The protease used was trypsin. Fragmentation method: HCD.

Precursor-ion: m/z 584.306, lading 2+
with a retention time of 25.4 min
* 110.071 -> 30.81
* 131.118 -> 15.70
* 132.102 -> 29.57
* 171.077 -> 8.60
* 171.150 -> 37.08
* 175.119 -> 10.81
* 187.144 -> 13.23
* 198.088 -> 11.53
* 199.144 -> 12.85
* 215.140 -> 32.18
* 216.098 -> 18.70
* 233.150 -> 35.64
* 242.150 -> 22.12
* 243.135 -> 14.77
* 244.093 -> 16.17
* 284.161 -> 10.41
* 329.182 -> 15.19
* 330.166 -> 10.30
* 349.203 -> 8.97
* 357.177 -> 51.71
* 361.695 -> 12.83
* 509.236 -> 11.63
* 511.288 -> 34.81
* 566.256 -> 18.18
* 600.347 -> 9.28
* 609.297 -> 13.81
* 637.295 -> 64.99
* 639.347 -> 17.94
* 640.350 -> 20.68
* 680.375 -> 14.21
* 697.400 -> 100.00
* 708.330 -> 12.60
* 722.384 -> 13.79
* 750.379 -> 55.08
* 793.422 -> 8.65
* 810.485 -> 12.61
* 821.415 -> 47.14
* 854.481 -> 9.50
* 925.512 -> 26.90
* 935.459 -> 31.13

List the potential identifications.
LEEHGALANTI - confident, 99%

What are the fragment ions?
110.071 [imm(H)]; 132.102 [y1]; 198.088 [int(NT-H2O)]; 215.140 [a2]; 216.098 [int(NT)]; 233.150 [y2]; 242.150 [int(GAL)]; 243.135 [b2]; 329.182 [y3-H2O]; 330.166 [y3-NH3]; 509.236 [b4]; 566.256 [b5]; 609.297 [a6]; 637.295 [b6]; 722.384 [a7]; 750.379 [b7]; 793.422 [a8]; 821.415 [b8]; 935.459 [b9]

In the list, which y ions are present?
y1 and y2.

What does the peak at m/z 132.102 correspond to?
m/z 132.102 = y1; the last residue (I), charge 1+.

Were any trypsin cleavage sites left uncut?
Missed sites: 0.